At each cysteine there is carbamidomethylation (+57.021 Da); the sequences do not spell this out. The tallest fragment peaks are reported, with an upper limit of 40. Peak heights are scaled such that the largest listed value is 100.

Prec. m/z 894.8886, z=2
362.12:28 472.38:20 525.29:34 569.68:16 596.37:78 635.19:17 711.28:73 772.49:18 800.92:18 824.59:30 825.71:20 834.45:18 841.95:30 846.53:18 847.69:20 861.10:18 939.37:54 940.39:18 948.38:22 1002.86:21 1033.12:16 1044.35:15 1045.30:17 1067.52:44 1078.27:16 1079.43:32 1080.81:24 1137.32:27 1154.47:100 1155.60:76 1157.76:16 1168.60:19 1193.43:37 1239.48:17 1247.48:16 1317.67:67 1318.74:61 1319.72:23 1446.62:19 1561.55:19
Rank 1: NNNEYSQDLDAYNTK [99%]
Formula: C74H109N21O31
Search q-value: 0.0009
Organism: Homo sapiens
Fragment annotation: 362.12 [y(3)], 472.38 [b(4)], 525.29 [y(4)], 596.37 [y(5)], 635.19 [b(5)], 711.28 [y(6)], 824.59 [y(7)], 825.71 [y(7) isotope], 939.37 [y(8)], 940.39 [y(8) isotope], 948.38 [b(8)-NH3], 1067.52 [y(9)], 1078.27 [b(9)], 1154.47 [y(10)], 1155.60 [y(10) isotope], 1193.43 [b(10)], 1247.48 [b(11)-NH3], 1317.67 [y(11)], 1318.74 [y(11) isotope], 1446.62 [y(12)]

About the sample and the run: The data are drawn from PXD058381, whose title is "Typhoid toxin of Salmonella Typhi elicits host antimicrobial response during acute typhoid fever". This sample is of Homo sapiens origin. Plasma immunodepleted of 14 abundant proteins (MARS-14), acetone precipitated, S-Trap trypsin digestion; nanoLC (125 min gradient, C18) on Orbitrap Elite, label-free quantification with MaxQuant. Conditions of this sample: material: blood plasma, immunodepleted of 14 abundant proteins. Proteolysis: trypsin. Spectra were recorded on LTQ Orbitrap Elite using CID fragmentation. Fragment tolerance: 0.5 m/z.